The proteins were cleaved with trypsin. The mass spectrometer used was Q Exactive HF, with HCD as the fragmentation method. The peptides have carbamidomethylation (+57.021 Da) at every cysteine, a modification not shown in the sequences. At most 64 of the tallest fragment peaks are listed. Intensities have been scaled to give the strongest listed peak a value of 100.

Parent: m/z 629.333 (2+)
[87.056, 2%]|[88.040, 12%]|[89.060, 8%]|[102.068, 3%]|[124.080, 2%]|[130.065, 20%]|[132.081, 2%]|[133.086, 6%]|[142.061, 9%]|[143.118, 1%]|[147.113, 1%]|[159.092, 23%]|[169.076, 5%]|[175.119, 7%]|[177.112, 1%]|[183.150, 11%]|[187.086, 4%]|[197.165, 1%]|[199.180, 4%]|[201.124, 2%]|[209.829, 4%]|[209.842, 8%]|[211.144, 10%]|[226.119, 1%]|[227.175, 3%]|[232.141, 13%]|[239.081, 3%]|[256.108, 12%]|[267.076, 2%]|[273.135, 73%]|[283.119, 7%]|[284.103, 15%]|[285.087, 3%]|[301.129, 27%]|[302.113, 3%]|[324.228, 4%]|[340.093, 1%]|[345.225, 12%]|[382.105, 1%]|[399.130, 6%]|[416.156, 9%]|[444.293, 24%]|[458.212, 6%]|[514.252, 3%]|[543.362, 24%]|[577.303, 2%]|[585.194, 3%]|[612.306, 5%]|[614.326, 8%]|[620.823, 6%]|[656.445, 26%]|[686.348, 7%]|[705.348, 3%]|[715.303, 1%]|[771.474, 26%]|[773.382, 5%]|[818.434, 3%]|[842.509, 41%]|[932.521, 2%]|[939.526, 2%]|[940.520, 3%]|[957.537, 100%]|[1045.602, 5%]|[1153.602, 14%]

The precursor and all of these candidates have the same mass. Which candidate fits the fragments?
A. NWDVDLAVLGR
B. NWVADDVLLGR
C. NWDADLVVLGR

It's C: NWDADLVVLGR.

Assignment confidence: confident
Peak assignments:
* 957.54 = y9
* 273.14 = a2
* 842.51 = y8
* 301.13 = b2
* 656.45 = y6
* 771.47 = y7
* 444.29 = y4
* 543.36 = y5
* 159.09 = immonium W
* 284.10 = b2-NH3
* 232.14 = y2
* 88.04 = immonium D
* 345.23 = y3
* 416.16 = b3
* 175.12 = y1
* 283.12 = b2-H2O
* 620.82 = p-NH3 2+
* 399.13 = b3-NH3
* 585.19 = b5-NH3
* 302.11 = int. WD
* 939.53 = y9-H2O
* 87.06 = a1
* 715.30 = b6